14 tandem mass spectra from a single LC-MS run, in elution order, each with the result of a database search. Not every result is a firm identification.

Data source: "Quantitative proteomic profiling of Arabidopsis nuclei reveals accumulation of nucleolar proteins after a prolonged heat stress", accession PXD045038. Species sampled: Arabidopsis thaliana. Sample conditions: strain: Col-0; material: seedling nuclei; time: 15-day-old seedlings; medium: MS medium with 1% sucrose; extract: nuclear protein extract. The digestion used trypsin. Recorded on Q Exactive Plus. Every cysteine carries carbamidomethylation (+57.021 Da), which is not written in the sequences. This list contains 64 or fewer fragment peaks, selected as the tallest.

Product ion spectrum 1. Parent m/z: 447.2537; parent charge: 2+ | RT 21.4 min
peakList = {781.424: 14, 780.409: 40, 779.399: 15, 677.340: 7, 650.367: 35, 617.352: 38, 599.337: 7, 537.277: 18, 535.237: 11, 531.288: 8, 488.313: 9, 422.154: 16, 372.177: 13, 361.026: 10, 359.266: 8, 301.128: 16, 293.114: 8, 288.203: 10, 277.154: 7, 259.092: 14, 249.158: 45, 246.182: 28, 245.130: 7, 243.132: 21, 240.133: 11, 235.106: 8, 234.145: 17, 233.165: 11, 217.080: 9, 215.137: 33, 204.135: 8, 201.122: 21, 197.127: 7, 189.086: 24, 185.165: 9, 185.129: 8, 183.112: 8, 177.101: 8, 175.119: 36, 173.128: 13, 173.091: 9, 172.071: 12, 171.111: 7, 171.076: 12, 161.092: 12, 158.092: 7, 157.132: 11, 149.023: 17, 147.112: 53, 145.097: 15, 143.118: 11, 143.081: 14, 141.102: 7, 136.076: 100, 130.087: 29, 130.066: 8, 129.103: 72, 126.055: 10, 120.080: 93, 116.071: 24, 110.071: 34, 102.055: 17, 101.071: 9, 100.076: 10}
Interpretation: LYEEIVK
Match probability: 85%
Competing matches: LYEELVK (prob. 10%)
These differ only by I and L, which have the same mass.
Peak labels, assuming the first: Imm-E = 102.055, y1-H2O = 129.103, y1-NH3 = 130.087, Imm-Y = 136.076, y1 = 147.112, y2 = 246.182, a2 = 249.158, b2 = 277.154, y3 = 359.266, internal EEI = 372.177, internal YEE = 422.154, y4 = 488.313, b4 = 535.237, y5-H2O = 599.337, y5 = 617.352, y6 = 780.409

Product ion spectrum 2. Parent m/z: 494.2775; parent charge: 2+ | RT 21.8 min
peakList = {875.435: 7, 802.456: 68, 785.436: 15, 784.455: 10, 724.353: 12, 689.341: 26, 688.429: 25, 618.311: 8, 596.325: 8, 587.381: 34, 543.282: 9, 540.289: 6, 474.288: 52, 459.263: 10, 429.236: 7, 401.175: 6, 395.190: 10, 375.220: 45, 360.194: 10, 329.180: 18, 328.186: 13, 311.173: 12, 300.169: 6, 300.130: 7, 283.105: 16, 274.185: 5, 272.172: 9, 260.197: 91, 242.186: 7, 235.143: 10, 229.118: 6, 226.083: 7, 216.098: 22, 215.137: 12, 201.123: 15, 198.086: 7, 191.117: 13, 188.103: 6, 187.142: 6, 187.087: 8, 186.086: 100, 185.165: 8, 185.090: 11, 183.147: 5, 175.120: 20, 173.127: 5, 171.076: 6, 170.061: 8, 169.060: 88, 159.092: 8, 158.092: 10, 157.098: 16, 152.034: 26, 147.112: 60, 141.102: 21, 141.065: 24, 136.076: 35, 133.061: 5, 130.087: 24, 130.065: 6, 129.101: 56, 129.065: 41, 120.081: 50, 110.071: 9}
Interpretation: GQNTIVDLK
Match probability: 99%
Peak labels: y1-H2O = 129.101, y1-NH3 = 130.087, y1 = 147.112, a2 = 158.092, b2-NH3 = 169.060, b2 = 186.086, internal TI-CO = 187.142, internal NT-CO = 188.103, internal NT-H2O = 198.086, internal DL-CO = 201.123, internal TI = 215.137, internal NT = 216.098, internal DL = 229.118, y2-H2O = 242.186, y2 = 260.197, b3-NH3 = 283.105, b3 = 300.130, internal IVD = 328.186, internal NTI = 329.180, y3 = 375.220, b4 = 401.175, internal TIVD = 429.236, y4 = 474.288, y5 = 587.381, y6 = 688.429, y7-H2O = 784.455, y7-NH3 = 785.436, y7 = 802.456

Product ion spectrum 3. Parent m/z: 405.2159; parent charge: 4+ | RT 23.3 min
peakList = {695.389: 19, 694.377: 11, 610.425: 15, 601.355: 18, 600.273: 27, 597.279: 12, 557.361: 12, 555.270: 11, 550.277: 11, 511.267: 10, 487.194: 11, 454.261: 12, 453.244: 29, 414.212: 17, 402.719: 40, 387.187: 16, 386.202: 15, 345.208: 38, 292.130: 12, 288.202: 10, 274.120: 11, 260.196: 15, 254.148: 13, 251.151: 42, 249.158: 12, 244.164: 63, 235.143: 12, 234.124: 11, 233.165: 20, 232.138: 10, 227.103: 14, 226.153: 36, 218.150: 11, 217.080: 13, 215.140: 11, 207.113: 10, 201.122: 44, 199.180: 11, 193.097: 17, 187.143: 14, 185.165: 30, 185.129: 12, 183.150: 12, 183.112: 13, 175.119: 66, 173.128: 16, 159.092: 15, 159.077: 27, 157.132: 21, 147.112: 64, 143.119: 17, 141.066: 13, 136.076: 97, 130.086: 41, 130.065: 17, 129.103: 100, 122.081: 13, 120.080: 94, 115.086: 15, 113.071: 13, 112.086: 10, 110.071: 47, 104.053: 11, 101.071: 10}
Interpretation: LHYADLTDASSLRR
Match probability: 99%
Peak labels: Imm-H = 110.071, Imm-R-NH3 = 112.086, Imm-Y = 136.076, y1 = 175.119, b4-H2O++ = 234.124, b2 = 251.151, y6++ = 345.208, y7++ = 402.719, b3 = 414.212, y8++ = 453.244, internal HYAD = 487.194, b5 = 600.273

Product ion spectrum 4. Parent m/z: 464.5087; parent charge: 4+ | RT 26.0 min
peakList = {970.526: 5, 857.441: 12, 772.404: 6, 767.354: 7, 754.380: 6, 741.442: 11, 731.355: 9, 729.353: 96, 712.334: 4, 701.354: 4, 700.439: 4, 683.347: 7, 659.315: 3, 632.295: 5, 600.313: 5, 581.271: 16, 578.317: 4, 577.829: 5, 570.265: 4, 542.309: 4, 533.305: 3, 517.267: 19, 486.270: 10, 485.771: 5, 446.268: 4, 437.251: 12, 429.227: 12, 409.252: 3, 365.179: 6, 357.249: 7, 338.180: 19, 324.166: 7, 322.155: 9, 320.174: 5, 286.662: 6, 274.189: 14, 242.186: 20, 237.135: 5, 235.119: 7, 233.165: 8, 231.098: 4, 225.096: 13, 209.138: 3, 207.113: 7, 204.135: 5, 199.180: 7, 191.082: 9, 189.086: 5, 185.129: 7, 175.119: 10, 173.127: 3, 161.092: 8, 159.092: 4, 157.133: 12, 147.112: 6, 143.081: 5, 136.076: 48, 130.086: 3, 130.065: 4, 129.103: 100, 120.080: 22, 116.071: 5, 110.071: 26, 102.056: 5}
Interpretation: LSHVYTAILKPDNEVR
Match probability: 99%
Peak labels: Imm-E = 102.056, Imm-H = 110.071, Imm-Y = 136.076, internal AI-CO = 157.133, a2 = 173.127, y1 = 175.119, internal AI = 185.129, internal HV-CO = 209.138, internal SH = 225.096, internal HV = 237.135, internal LK = 242.186, y2 = 274.189, b3-H2O = 320.174, internal SHV = 324.166, b3 = 338.180, y6++ = 365.179, a4 = 409.252, y7++ = 429.227, b4 = 437.251, y8++ = 485.771, y4 = 517.267, y9-H2O++ = 533.305, y9++ = 542.309, y10++ = 577.829, b5 = 600.313, y5 = 632.295, b6-H2O = 683.347, b6 = 701.354, y6-NH3 = 712.334, y6 = 729.353, b7-H2O = 754.380, b7 = 772.404, y7 = 857.441, y8 = 970.526

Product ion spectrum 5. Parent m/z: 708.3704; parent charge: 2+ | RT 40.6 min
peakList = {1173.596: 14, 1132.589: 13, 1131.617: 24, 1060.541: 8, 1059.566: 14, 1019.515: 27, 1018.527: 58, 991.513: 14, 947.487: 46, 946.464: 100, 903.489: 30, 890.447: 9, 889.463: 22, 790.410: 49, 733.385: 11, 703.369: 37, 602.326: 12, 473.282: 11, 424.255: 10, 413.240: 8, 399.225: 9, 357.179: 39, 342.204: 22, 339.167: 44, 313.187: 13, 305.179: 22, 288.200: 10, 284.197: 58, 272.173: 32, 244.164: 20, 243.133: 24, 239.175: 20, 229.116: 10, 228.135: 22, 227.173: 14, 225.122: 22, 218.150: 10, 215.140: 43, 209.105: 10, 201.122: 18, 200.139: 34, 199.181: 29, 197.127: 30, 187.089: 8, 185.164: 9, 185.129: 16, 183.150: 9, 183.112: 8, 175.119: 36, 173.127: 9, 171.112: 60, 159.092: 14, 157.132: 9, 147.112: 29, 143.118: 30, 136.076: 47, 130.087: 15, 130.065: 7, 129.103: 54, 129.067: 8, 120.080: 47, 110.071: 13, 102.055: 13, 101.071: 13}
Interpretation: EINIGWTEANLR
Match probability: 99%
Peak labels: a1 = 102.055, Imm-W = 159.092, y1 = 175.119, a2 = 215.140, b2-H2O = 225.122, b2 = 243.133, y2 = 288.200, b3-H2O = 339.167, b3 = 357.179, y4 = 473.282, y5 = 602.326, y6 = 703.369, y7 = 889.463, y8 = 946.464, y9 = 1059.566, y10 = 1173.596
Probably mixed in: VALLDLGNNSISAK/2 at m/z 707.90, with y1 = 147.112, b2 = 171.112, y2 = 218.150, b3 = 284.197, y3 = 305.179, y7 = 733.385, y9 = 903.489

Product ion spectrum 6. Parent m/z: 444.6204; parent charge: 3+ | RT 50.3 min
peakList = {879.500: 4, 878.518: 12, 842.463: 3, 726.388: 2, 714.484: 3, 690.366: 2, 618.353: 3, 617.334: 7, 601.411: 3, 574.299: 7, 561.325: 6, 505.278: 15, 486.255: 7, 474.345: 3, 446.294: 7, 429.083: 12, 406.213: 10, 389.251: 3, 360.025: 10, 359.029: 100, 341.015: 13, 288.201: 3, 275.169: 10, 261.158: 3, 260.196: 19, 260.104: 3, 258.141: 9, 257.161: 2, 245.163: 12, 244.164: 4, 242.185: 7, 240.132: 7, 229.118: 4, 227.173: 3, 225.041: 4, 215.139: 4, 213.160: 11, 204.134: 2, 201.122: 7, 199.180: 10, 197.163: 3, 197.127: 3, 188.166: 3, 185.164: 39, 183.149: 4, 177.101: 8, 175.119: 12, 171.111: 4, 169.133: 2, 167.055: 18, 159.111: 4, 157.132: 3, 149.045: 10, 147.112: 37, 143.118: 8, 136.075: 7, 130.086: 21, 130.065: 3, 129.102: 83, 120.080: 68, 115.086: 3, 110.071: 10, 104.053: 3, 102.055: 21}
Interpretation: VIIKFLIVMQK
Match probability: 99%
Peak labels: Imm-M = 104.053, Imm-F = 120.080, y1-H2O = 129.102, y1-NH3 = 130.086, y1 = 147.112, a2 = 185.164, b2 = 213.160, y2-H2O = 257.161, y2-NH3 = 258.141, y2 = 275.169, internal IKF = 389.251, y3 = 406.213, y4 = 505.278, b5 = 601.411, y5 = 618.353, b6 = 714.484, y7 = 878.518

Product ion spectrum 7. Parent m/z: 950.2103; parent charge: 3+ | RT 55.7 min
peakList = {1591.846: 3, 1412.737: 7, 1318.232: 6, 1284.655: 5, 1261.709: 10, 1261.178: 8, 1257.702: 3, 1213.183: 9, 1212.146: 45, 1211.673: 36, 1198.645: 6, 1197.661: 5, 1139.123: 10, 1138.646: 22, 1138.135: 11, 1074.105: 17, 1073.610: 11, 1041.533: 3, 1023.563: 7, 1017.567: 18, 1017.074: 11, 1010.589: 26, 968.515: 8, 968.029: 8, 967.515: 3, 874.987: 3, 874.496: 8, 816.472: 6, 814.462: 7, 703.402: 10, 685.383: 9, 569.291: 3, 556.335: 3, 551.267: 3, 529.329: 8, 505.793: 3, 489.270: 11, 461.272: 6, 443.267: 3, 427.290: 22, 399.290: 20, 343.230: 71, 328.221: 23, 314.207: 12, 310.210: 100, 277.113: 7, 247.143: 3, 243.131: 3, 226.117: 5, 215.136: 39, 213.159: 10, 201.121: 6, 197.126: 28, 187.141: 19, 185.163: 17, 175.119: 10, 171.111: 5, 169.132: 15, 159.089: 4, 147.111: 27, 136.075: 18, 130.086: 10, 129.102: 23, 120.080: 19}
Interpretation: LTLVFEIVADRPIAGDKPVGEVSVPVK
Match probability: 99%
Peak labels: Imm-F = 120.080, y1-H2O = 129.102, y1-NH3 = 130.086, y1 = 147.111, internal VA = 171.111, internal LV-CO = 185.163, a2 = 187.141, b2-H2O = 197.126, internal LV = 213.159, b2 = 215.136, internal EI = 243.131, internal VF = 247.143, b3-H2O = 310.210, internal TLV = 314.207, b3 = 328.221, y3 = 343.230, b4 = 427.290, internal TLVF = 461.272, internal LVFE = 489.270, y10++ = 505.793, y5 = 529.329, b5-H2O = 556.335, internal PVGEVS = 569.291, b6-H2O = 685.383, b6 = 703.402, y8 = 814.462, b7 = 816.472, y17++ = 874.496, y19++ = 967.515, y10 = 1010.589, y20++ = 1017.074, y20++ iso1 = 1017.567, y21++ = 1073.610, y21++ iso1 = 1074.105, y22++ = 1138.135, y22++ iso1 = 1138.646, y23++ = 1211.673, b11 = 1257.702, y24++ = 1261.178

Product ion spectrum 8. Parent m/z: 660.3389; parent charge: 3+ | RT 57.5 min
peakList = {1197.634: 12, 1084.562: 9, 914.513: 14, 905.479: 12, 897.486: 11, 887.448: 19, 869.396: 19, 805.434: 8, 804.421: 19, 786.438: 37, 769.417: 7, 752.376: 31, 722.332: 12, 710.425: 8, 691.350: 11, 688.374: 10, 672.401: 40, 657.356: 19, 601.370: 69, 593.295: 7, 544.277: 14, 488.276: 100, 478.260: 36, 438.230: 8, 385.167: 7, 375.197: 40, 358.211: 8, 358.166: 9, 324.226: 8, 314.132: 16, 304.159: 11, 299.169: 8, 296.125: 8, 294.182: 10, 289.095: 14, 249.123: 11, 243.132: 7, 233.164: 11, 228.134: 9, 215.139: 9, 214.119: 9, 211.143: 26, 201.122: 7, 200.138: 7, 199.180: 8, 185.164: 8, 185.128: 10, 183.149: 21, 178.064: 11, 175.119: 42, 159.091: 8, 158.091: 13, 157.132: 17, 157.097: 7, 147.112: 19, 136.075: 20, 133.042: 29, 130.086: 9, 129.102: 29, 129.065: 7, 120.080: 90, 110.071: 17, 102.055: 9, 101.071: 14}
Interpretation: IPLFGEFTCQNAILAER
Match probability: 99%
Peak labels: Imm-Q = 101.071, Imm-E = 102.055, Imm-F = 120.080, Imm-C(cam) = 133.042, internal AI-CO = 157.132, y1-NH3 = 158.091, y1 = 175.119, a2 = 183.149, internal AI = 185.128, b2 = 211.143, internal FT = 249.123, internal CQ = 289.095, internal NAI = 299.169, y2 = 304.159, b3 = 324.226, y3-NH3 = 358.166, internal PLF = 358.211, y3 = 375.197, y4 = 488.276, internal PLFGE = 544.277, y5 = 601.370, b6 = 657.356, y6 = 672.401, y7-NH3 = 769.417, y7 = 786.438, b7 = 804.421, y8-NH3 = 897.486, b8 = 905.479, y8 = 914.513

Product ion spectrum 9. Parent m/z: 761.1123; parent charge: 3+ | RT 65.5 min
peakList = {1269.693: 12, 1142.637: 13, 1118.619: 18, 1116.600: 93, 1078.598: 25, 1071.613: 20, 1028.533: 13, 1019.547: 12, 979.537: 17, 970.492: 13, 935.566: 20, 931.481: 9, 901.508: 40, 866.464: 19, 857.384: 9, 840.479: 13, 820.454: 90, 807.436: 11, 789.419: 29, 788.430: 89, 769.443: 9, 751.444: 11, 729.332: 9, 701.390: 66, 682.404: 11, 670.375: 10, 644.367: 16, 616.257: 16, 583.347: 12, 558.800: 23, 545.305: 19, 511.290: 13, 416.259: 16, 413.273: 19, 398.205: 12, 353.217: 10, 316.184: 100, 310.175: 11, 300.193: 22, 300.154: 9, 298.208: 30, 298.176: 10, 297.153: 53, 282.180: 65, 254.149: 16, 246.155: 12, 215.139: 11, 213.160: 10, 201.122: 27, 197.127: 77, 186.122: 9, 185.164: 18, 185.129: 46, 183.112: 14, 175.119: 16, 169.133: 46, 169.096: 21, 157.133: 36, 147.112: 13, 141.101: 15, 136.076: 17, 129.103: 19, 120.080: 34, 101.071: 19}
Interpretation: ALLVDAVGTLLVPAQPTAQIYK
Match probability: 90%
Peak labels: Imm-Q = 101.071, y1-H2O = 129.103, Imm-Y = 136.076, y1 = 147.112, a2 = 157.133, b2 = 185.129, internal PAQ = 297.153, b3 = 298.208, y2 = 310.175, y10++ = 558.800, b6 = 583.347, b7 = 682.404, y7 = 820.454, b9 = 840.479, y8-NH3 = 931.481, b10-H2O = 935.566, y9 = 1019.547, y10 = 1116.600

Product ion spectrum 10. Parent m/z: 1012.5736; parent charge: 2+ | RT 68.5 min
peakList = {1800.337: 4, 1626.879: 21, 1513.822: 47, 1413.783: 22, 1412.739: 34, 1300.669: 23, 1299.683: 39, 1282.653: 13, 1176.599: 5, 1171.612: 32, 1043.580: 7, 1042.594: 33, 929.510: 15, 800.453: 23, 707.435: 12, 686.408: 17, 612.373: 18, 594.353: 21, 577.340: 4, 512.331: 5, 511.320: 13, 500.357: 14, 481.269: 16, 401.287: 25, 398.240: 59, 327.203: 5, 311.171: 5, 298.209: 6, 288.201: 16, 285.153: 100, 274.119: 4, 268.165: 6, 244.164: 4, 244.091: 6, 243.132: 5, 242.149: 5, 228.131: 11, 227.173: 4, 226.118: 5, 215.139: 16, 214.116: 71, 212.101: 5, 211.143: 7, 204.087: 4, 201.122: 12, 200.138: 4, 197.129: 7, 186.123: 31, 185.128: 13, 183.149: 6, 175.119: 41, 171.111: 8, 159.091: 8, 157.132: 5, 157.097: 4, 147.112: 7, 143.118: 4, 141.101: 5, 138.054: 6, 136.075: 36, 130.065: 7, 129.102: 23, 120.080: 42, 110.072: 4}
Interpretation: NVALLTLQELENGEVLLR
Match probability: 99%
Peak labels: internal VA-CO = 143.118, internal AL-CO = 157.132, internal VA = 171.111, y1 = 175.119, internal AL = 185.128, a2 = 186.123, internal LT-H2O = 197.129, b2 = 214.116, internal LT = 215.139, internal LL = 227.173, internal LQ = 242.149, internal EL = 243.132, internal EN = 244.091, b3 = 285.153, y2 = 288.201, internal ALL = 298.209, b4 = 398.240, y3 = 401.287, y4 = 500.357, b5 = 511.320, b6-H2O = 594.353, b6 = 612.373, y6 = 686.408, b7-H2O = 707.435, y7 = 800.453, y8 = 929.510, y9 = 1042.594, y10 = 1171.612, y11-NH3 = 1282.653, y11 = 1299.683, y12 = 1412.739, y13 = 1513.822, y14 = 1626.879

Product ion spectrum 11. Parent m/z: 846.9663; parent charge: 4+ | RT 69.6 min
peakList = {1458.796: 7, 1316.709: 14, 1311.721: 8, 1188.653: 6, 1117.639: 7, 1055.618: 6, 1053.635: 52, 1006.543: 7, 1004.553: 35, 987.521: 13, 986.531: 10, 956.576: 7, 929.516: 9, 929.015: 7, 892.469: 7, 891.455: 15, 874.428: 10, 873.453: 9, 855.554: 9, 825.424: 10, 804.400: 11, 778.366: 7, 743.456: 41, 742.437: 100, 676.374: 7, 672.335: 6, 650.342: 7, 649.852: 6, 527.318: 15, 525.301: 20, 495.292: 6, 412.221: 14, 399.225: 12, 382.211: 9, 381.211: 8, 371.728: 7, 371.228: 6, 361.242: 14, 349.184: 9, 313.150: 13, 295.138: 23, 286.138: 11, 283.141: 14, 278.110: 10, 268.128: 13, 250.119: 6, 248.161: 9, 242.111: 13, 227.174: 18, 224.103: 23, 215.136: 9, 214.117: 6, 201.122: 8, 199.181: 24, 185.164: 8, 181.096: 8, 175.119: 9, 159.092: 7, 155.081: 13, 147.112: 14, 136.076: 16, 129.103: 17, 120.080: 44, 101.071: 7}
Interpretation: LITSFNSQLPGSAVLPSTLFGSNPTIPNAVLTK
Match probability: 90%
Peak labels: Imm-Q = 101.071, Imm-F = 120.080, y1-H2O = 129.103, y1 = 147.112, internal PG = 155.081, a2 = 199.181, b2 = 227.174, y2 = 248.161, internal PST-H2O = 268.128, internal PNA = 283.141, internal PST = 286.138, internal NPT-H2O = 295.138, internal NPT = 313.150, y3 = 361.242, internal SAVL = 371.228, y7++ = 371.728, internal PNAV = 382.211, internal LPST = 399.225, internal PGSAV = 412.221, internal PNAVL = 495.292, internal PGSAVL = 525.301, y10++ = 527.318, b6 = 676.374, y7 = 742.437, b8-H2O = 873.453, b8-NH3 = 874.428, b8 = 891.455, y18++ = 929.015, y18++ iso1 = 929.516, y9 = 956.576, b9-H2O = 986.531, b9-NH3 = 987.521, b9 = 1004.553, y10 = 1053.635, y13 = 1311.721, b13 = 1316.709, y14 = 1458.796

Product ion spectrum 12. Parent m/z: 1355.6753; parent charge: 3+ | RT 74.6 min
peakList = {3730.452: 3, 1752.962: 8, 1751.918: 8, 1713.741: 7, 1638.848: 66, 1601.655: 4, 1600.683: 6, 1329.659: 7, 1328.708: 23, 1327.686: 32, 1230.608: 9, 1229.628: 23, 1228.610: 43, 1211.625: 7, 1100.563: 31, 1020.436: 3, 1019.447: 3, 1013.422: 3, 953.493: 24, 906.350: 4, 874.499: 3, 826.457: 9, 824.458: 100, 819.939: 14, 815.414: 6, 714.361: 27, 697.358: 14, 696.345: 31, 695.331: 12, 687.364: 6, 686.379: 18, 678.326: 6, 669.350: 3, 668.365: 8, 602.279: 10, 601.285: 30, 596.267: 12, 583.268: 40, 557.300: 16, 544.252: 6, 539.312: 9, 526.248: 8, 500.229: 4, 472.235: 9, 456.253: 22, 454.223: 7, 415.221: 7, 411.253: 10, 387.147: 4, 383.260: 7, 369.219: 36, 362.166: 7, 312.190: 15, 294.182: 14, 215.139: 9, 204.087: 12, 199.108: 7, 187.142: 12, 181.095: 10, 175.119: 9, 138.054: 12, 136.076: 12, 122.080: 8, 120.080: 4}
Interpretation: TIEAEGIPYTYAVTGCFGGYYLPTLVQFEPGLTSPPR
Match probability: 90%
Peak labels: Imm-F = 120.080, Imm-Y = 136.076, y1 = 175.119, internal PT-H2O = 181.095, a2 = 187.142, internal PT = 199.108, b2 = 215.139, internal LPT = 312.190, internal PYT = 362.166, y3 = 369.219, internal EAEG = 387.147, b4 = 415.221, y4 = 456.253, b5-H2O = 526.248, internal PTLVQ = 539.312, b5 = 544.252, y5 = 557.300, b6-H2O = 583.268, internal PYTYA = 596.267, b6 = 601.285, internal PTLVQF = 686.379, internal PYTYAV = 695.331, b7-H2O = 696.345, b7 = 714.361, y15++ = 819.939, y8 = 824.458, y9 = 953.493, y10 = 1100.563, y11-NH3 = 1211.625, y11 = 1228.610, y12 = 1327.686, y15 = 1638.848

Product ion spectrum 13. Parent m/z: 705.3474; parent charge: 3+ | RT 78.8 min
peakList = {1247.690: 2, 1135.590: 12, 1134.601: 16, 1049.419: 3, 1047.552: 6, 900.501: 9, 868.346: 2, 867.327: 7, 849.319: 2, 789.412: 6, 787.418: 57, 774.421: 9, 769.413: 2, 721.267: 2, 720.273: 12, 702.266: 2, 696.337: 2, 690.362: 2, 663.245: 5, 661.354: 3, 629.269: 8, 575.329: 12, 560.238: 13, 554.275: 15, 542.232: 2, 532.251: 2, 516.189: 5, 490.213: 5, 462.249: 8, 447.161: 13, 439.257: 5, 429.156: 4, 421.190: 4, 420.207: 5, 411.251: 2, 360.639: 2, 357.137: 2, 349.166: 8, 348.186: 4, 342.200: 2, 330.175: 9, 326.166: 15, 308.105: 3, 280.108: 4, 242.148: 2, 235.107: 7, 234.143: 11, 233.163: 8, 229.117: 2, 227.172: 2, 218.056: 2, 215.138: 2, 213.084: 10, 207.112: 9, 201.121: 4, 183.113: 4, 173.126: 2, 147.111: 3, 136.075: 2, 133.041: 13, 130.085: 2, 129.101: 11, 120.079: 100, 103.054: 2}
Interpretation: CGSAAICFISFLPDILDSK
Match probability: 99%
Peak labels: Imm-F = 120.079, y1-H2O = 129.101, y1-NH3 = 130.085, a1 = 133.041, y1 = 147.111, internal IS-CO = 173.126, internal IS-H2O = 183.113, internal IS = 201.121, internal SF-CO = 207.112, internal PD = 213.084, b2 = 218.056, internal IL = 227.172, internal DI = 229.117, y2 = 234.143, internal SF = 235.107, internal CF-CO = 280.108, internal CF = 308.105, internal LPD = 326.166, internal FIS-H2O = 330.175, internal DIL = 342.200, internal FIS = 348.186, y3 = 349.166, b5-H2O = 429.156, b5 = 447.161, y4 = 462.249, a6 = 532.251, b6-H2O = 542.232, internal PDILD = 554.275, b6 = 560.238, y5 = 575.329, y6 = 690.362, b7-H2O = 702.266, b7 = 720.273, y7-H2O = 769.413, y7 = 787.418, b8-H2O = 849.319, b8 = 867.327, y8 = 900.501, y9 = 1047.552, y10 = 1134.601, y11 = 1247.690

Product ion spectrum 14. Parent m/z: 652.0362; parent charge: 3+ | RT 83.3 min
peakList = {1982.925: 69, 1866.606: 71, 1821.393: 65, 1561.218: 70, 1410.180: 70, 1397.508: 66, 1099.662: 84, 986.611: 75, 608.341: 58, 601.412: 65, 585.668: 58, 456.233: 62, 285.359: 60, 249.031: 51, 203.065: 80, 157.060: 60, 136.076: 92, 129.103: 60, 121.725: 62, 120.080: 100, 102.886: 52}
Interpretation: SDVYSFGVLVLEIISGKK
Match probability: 60%
Competing matches: none of these (prob. 40%)
Peak labels: Imm-F = 120.080, y1-H2O = 129.103, Imm-Y = 136.076, b2 = 203.065, y9 = 986.611